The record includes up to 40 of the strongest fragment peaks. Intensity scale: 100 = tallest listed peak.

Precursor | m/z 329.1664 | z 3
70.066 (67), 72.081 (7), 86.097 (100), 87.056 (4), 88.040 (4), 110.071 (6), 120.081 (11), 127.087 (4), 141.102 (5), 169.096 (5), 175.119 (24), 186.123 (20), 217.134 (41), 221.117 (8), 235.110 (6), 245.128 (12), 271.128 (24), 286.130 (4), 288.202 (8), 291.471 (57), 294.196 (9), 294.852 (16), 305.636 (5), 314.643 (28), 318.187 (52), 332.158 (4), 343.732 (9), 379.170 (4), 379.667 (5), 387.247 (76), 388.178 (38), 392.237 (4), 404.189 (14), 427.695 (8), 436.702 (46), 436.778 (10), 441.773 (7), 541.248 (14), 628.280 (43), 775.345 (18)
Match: LPFSHNDR [very high, 99%]
Precursor mass error: -0.4 ppm
Share of listed intensity explained: 70%
Source protein: arginine kinase (PSYICH_LOCUS4145, A0A9P0CNS8)
Position in protein: 257-264
Taxon: Psylliodes chrysocephalus
Observed mass: 984.477 Da
Ions assigned: 175.119 is y1 +R, 404.189 is y3 +ND, 541.248 is y4 +H, 271.128 is y4(2+), 628.280 is y5 +S, 314.643 is y5(2+), 775.345 is y6 +F, 388.178 is y6(2+), 436.702 is y7(2+) +P, 291.471 is y7(3+), 305.636 is y5-H2O(2+), 379.170 is y6-H2O(2+), 379.667 is y6-NH3(2+), 427.695 is y7-H2O(2+), 217.134 is internal-PF-CO, 245.128 is internal-PF, 332.158 is internal-PFS, 70.066 is immonium P, 86.097 is immonium L/I, 87.056 is immonium N, 88.040 is immonium D, 110.071 is immonium H, 120.081 is immonium F

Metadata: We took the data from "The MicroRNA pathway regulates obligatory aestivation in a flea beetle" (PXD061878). The biological source of the sample is Psylliodes chrysocephalus. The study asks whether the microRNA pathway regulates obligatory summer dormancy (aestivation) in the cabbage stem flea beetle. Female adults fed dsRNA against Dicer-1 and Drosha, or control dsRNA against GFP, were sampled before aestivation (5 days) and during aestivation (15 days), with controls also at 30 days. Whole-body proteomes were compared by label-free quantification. Sample details: material: whole body, adult females (pool of 4). Peptides were produced with trypsin as the protease. The fragmentation method was HCD, and the measurements were made on Q Exactive.